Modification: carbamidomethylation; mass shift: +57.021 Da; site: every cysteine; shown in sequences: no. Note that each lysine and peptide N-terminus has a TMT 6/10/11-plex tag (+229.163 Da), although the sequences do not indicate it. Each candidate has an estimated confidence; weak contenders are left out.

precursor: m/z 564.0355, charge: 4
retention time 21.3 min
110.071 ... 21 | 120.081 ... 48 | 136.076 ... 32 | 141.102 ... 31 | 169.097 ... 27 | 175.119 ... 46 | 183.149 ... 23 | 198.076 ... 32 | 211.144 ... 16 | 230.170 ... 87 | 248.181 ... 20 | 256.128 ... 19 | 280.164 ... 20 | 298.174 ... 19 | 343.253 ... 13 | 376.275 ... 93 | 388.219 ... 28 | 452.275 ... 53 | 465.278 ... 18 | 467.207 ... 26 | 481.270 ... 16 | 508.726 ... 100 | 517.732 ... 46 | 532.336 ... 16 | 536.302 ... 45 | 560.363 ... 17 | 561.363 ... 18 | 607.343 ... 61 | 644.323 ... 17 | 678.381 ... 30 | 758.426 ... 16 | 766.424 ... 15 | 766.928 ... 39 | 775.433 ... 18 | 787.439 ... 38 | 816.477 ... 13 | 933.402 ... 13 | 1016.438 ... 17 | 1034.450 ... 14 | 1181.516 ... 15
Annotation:
376.275,y1
536.302,y2
607.343,y3
678.381,y4
775.433,y5
388.219,y5^2
481.270,b2
644.323,b3
933.402,b5
467.207,b5^2
1034.450,b6
517.732,b6^2
1181.516,b7
1016.438,b6-H2O
508.726,b6-H2O^2
141.102,PA-CO internal
169.097,PA internal
183.149,PL-CO internal
211.144,PL internal
256.128,SPA internal
280.164,PLS-H2O internal
298.174,PLS internal
110.071,imm. H
120.081,imm. F
136.076,imm. Y
230.170,cleaved tag
Best match: HNYCETFPLSPAACK (prob. 99%)
Chemical formula: C94[13C]8H155N23[15N]2O28S2; Monoisotopic mass: 2252.1124 Da; Mass error: +0.2 ppm; Intensity explained: 71%; Cleavages seen: 10 of 14; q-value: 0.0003; Protein match: Bifunctional arginine demethylase and lysyl-hydroxylase JMJD6 (JMJD6, Q5ZMK5); Location: 29-43

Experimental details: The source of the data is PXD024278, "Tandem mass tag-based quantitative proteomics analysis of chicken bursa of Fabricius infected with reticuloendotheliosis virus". Sampled organism(s): Gallus gallus. Sample details: strain: specific-pathogen-free chicken; material: bursa of Fabricius; fraction: 5. Digested with trypsin. Acquired on Q Exactive Plus with HCD.